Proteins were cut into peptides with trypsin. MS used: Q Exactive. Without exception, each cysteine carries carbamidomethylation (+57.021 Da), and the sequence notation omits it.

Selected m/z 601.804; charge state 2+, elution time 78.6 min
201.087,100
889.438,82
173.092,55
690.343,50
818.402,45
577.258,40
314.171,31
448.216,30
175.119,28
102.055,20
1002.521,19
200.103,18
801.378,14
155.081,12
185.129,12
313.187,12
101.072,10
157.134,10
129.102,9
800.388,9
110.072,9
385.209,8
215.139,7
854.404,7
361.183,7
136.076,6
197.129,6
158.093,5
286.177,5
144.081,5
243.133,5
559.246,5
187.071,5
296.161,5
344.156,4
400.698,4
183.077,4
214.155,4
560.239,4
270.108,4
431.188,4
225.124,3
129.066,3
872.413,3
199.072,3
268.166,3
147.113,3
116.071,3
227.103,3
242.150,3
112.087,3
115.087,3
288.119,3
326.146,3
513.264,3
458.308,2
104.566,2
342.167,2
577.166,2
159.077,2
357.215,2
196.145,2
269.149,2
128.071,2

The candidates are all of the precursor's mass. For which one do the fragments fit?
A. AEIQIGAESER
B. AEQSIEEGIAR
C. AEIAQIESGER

The answer is C. Matched b and y ions by option: 5 for A, 3 for B and 12 for C.

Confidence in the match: 0.99
Annotation:
m/z 175.119: y(1)
m/z 361.183: y(3)
m/z 448.216: y(4)
m/z 577.258: y(5)
m/z 690.343: y(6)
m/z 818.402: y(7)
m/z 889.438: y(8)
m/z 1002.521: y(9)
m/z 201.087: b(2)
m/z 314.171: b(3)
m/z 385.209: b(4)
m/z 513.264: b(5)
m/z 158.093: y(1)-NH3
m/z 344.156: y(3)-NH3
m/z 431.188: y(4)-NH3
m/z 559.246: y(5)-H2O
m/z 800.388: y(7)-H2O
m/z 801.378: y(7)-NH3
m/z 400.698: y(7)-H2O++
m/z 872.413: y(8)-NH3
m/z 183.077: b(2)-H2O
m/z 296.161: b(3)-H2O
m/z 173.092: a(2)
m/z 286.177: a(3)
m/z 357.215: a(4)
m/z 157.134: internal IA-CO
m/z 159.077: internal GE-CO
m/z 185.129: internal IA
m/z 187.071: internal GE
m/z 200.103: internal AQ
m/z 214.155: internal QI-CO
m/z 215.139: internal EI-CO
m/z 225.124: internal EI-H2O
m/z 242.150: internal QI
m/z 243.133: internal EI
m/z 313.187: internal IAQ
m/z 101.072: imm(Q)
m/z 102.055: imm(E)
m/z 112.087: imm(R-NH3)